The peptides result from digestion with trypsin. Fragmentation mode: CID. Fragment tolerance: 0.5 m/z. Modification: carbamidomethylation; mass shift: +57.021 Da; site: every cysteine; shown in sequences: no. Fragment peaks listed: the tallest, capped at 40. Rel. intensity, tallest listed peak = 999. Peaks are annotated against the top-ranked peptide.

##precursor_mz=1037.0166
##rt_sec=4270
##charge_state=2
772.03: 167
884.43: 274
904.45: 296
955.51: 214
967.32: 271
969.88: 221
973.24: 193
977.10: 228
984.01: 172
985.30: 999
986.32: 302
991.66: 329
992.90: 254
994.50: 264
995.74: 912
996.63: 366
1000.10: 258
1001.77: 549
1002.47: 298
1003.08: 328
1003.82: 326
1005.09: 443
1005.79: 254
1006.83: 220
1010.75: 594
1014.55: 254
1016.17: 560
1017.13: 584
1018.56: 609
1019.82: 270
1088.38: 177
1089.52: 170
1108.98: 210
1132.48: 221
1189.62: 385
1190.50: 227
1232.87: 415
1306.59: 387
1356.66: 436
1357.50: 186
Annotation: no assignments
Proposed peptide: unknown
Observed mass: 2072.019 Da